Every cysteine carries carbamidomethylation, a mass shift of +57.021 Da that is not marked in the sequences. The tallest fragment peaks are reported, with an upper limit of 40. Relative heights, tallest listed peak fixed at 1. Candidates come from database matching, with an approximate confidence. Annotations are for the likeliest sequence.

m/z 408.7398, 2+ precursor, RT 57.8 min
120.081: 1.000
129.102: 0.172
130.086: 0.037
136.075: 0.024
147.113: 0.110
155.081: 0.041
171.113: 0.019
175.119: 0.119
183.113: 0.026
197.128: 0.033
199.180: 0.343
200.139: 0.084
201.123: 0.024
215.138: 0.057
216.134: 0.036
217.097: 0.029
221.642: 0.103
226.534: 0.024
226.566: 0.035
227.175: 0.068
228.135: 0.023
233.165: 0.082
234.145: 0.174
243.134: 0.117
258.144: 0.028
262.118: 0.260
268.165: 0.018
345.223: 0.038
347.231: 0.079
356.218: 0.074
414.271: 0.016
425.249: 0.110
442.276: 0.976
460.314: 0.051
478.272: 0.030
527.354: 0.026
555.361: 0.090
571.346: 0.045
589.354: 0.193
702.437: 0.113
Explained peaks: 175.119 is y_1 +R, 345.223 is y_3 +GI, 442.276 is y_4 +P, 221.642 is y_4(2+), 555.361 is y_5 +I, 262.118 is b_3 +GGF, 425.249 is y_4-NH3, 155.081 is PG internal, 171.113 is GI internal, 268.165 is IPG internal, 120.081 is imm(F)
Call: GGFIPGIR
Estimated probability: 0.99
Modifications: none
Calculated monoisotopic mass: 815.4654 Da
Precursor mass error: -0.4 ppm
Intensity explained: 56%
Protein match: Protein translocase subunit SecY (secY, H9UD77)
Cleavage: one end was not made by the enzyme
Residues the ladder does not order: G1-F3, G6-I7

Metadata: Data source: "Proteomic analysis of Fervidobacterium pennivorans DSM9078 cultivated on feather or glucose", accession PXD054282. The sample derives from Fervidobacterium pennivorans DSM 9078. Recorded for this sample: strain: DSM 9078; genome: CP003260. The digesting enzyme was trypsin. MS/MS acquired on Orbitrap Exploris 480.